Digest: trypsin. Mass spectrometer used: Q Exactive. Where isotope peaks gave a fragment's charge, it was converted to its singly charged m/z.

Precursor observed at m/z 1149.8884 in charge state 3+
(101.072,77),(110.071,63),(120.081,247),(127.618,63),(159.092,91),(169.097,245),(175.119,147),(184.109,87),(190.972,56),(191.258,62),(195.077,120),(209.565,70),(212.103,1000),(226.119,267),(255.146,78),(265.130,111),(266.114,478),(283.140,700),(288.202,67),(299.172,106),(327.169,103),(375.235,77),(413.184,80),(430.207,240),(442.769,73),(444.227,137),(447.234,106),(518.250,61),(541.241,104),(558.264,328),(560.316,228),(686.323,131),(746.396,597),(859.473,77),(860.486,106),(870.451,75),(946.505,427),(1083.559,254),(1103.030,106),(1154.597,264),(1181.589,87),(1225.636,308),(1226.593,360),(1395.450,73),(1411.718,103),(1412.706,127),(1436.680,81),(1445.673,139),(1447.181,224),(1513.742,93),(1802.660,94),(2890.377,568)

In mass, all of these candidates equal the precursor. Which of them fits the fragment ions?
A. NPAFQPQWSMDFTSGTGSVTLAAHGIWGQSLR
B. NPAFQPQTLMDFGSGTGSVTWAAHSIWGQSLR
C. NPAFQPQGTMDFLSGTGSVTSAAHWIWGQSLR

B: NPAFQPQTLMDFGSGTGSVTWAAHSIWGQSLR. The b and y ions that match come to 12 for A, 18 for B and 13 for C.

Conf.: almost certain
Explained peaks:
101.072	immonium Q
110.071	immonium H
120.081	immonium F
159.092	immonium W
169.097	int(PA)
175.119	y1+
184.109	a2+
195.077	b2-NH3+
212.103	b2+
226.119	int(QP)
255.146	a3+
265.130	b3-H2O+
266.114	b3-NH3+
283.140	b3+
288.202	y2+
375.235	y3+
413.184	b4-NH3+
430.207	b4+
541.241	b5-NH3+
558.264	b5+
560.316	y5+
746.396	y6+
859.473	y7+
946.505	y8+
1083.559	y9+
1103.030	y21++
1154.597	y10+
1225.636	y11+
1411.718	y12+
1436.680	y27-H2O++
1445.673	y27++
2890.377	y27+